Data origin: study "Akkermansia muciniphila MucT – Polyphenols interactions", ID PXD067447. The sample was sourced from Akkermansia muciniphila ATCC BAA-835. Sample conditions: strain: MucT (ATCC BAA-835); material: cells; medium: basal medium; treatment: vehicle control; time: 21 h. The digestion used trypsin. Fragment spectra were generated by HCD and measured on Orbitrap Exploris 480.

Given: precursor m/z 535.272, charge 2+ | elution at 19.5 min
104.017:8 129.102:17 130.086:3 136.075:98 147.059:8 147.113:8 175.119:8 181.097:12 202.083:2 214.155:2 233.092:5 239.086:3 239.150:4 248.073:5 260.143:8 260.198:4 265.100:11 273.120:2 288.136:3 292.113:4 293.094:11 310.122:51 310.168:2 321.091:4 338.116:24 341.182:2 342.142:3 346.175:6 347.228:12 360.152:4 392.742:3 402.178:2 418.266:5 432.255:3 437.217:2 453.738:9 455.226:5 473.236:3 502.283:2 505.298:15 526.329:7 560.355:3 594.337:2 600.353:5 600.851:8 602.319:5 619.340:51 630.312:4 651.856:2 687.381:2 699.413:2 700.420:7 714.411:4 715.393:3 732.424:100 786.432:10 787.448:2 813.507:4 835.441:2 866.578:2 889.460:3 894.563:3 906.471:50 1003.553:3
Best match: YC(pam)INSASLK, probability 0.90
Theoretical neutral mass: 1068.5274 Da; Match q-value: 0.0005; Protein's organism: Akkermansia muciniphila
Annotated peaks: y_1 147.113, y_2 260.198, y_3 347.228, y_4 418.266, y_5 505.298, y_6 619.340, y_7 732.424, y_8 906.471, y_8++ 453.738, b_2 338.116, y_1-H2O 129.102, y_1-NH3 130.086, y_6-NH3 602.319, y_7-H2O 714.411, y_7-NH3 715.393, a_2 310.122, int(NS) 202.083, int(C(pam)I-CO) 260.143, int(NSA) 273.120, int(C(pam)I) 288.136, int(NSAS) 360.152, int(C(pam)IN) 402.178, immonium Y 136.075